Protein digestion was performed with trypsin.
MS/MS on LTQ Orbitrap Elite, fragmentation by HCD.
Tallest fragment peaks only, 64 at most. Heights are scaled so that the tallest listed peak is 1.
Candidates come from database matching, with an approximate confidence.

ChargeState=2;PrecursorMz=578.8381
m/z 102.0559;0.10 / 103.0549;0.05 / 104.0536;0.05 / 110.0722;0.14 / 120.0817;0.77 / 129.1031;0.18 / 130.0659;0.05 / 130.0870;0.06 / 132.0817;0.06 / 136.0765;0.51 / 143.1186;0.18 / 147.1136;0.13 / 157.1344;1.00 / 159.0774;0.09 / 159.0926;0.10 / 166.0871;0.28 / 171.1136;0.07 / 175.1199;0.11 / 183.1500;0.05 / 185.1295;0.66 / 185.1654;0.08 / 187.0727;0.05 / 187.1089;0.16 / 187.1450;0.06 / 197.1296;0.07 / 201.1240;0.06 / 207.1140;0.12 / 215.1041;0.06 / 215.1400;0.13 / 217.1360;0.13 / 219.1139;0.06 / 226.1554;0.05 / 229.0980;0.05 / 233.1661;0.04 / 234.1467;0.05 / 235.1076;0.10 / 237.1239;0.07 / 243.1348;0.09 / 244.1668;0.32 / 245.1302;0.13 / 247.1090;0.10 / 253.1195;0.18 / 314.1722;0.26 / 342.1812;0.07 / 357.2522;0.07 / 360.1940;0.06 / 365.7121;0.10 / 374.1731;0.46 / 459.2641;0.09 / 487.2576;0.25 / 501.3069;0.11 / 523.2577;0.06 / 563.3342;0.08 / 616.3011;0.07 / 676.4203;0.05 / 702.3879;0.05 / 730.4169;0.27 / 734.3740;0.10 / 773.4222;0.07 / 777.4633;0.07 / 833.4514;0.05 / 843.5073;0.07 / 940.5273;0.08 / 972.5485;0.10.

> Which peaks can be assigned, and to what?
102.0559: Imm-E
120.0817: Imm-F
129.1031: y1-H2O
130.0870: y1-NH3
147.1136: y1
157.1344: a2
185.1295: b2
215.1400: int(IE-CO)
217.1360: int(PF-CO)
226.1554: y2-H2O
243.1348: int(IE)
244.1668: y2
245.1302: int(PF)
314.1722: b3
357.2522: y3
365.7121: y6++
374.1731: int(PFE)
487.2576: int(ELPF)
730.4169: y6
843.5073: y7
972.5485: y8

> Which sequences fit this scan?
  AIELPFEIPK - confident

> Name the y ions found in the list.
y1, y2, y3, y6, y7 and y8.

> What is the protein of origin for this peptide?
Protein RER1 (CAALFM_C703800WA, A0A1D8PRG8), residues 2 to 11.

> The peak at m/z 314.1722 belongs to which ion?
At m/z 314.1722: b3, corresponding to the first 3 residues (AIE), charge 1+.